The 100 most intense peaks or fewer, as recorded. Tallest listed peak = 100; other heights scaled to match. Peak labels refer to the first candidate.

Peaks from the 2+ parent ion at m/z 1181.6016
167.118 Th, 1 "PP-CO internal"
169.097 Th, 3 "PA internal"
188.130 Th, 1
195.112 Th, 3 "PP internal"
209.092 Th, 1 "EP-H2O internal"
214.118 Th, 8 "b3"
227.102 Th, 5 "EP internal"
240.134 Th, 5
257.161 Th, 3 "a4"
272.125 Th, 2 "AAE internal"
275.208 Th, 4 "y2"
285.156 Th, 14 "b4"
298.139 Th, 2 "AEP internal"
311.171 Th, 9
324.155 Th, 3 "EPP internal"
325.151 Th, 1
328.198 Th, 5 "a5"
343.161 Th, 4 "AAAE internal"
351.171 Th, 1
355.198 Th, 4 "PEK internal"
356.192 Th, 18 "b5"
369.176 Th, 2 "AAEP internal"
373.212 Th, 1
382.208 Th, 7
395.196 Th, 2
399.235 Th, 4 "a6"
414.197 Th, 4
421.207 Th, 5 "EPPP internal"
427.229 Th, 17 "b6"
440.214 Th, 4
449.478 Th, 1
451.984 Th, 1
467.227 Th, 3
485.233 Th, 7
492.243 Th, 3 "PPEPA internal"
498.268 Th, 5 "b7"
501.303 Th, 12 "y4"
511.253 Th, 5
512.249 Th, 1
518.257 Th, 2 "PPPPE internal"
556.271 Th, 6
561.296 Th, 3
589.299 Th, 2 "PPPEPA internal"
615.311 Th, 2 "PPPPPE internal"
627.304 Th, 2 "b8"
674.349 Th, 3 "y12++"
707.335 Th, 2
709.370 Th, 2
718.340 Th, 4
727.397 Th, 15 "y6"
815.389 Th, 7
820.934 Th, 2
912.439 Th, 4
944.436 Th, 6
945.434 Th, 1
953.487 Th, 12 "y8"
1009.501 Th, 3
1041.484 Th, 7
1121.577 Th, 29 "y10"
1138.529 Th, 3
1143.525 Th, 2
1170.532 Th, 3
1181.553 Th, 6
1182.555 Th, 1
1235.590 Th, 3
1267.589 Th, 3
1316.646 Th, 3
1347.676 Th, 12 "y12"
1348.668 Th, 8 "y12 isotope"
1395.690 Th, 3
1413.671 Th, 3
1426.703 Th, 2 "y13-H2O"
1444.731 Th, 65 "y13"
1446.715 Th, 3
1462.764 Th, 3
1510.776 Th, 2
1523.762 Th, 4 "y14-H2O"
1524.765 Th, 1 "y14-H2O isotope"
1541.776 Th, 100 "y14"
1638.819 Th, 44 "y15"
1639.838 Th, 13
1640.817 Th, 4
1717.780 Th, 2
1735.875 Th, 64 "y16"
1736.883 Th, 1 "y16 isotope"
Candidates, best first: {"AAAAAAAEPPPPPEPAPEPEPEKK": 0.99}
Modifications: none; Molecular formula: C106H164N26O35; Calculated monoisotopic mass: 2361.1852 Da; Source protein: Uncharacterized protein (g.15511, A0A1B6GPT9); Location: 10-33; Precursor neutral mass: 2361.189 Da; Residues whose order the peaks leave open: P13-E14, P15-A16, P17-E18, P19-E20, P21-E22

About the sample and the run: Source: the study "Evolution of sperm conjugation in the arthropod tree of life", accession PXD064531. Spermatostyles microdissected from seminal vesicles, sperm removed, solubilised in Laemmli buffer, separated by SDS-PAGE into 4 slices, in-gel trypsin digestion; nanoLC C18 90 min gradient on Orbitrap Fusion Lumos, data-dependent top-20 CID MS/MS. The sample: organism: Cuerna striata; material: spermatostyles (pooled from several males); extract: SDS-PAGE gel slice, in-gel tryptic digest; fraction: gel slice 4. The proteins underwent trypsin digestion. Run on Orbitrap Fusion Lumos.